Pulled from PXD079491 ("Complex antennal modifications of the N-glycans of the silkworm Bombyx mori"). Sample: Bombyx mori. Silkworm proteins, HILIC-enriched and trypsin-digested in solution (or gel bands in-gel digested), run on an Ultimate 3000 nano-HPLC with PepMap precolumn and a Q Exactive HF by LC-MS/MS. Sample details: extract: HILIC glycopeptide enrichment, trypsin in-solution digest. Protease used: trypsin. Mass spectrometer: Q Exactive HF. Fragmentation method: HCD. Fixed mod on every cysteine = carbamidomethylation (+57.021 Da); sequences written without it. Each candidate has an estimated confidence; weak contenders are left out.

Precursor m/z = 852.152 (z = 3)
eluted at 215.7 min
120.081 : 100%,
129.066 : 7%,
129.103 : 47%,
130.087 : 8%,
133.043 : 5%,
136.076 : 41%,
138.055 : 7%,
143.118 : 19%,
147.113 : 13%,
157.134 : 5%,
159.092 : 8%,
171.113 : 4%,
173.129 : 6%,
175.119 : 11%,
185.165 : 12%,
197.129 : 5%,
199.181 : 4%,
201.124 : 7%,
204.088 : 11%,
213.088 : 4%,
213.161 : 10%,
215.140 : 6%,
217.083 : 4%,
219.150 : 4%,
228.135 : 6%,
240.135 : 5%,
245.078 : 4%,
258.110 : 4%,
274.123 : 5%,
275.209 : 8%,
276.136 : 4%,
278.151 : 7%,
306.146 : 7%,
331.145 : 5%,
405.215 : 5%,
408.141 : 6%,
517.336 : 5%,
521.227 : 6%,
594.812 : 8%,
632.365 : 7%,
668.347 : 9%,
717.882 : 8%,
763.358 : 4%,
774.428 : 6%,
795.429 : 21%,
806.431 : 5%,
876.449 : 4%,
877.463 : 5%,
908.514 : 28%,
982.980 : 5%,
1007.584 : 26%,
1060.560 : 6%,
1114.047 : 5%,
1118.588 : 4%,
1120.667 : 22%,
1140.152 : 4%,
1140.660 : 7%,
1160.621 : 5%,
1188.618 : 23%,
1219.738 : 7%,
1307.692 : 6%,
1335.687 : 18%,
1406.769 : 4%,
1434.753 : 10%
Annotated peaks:
147.113: y1 +K
275.209: y2 +K
517.336: y4 +EI
632.365: y5 +D
795.429: y6 +Y
908.514: y7 +L
1007.584: y8 +V
1120.667: y9 +L
1219.738: y10 +V
1140.152: y21++
129.066: b2 +GA
276.136: b3 +F
1060.560: b11
1188.618: b13 +GA
594.812: b13++
1335.687: b14 +F
668.347: b14++
1434.753: b15 +V
717.882: b15++
774.428: b16++ +L
129.103: y1-H2O
130.087: y1-NH3
1160.621: a13
1307.692: a14
1406.769: a15
185.165: int VL-CO
213.161: int VL
217.083: int DE-CO
245.078: int DE
306.146: int AFS
408.141: int YDE
521.227: int LYDE
120.081: imm F
136.076: imm Y
1140.660: y21++ M+1
Proposed sequence: GAFSNVLRGTGGAFVLVLYDEIKK
Probability correct: 99%
Not ruled out: none close
Chemical formula: C118H188N30O33
Monoisotopic mass: 2553.3955 Da
Share of listed intensity explained: 74%
Bonds covered: 13 of 23
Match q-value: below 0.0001
Measured neutral mass: 2553.434 Da
Order taken from the database: G1-A2, S4-G11, G12-A13, E21-I22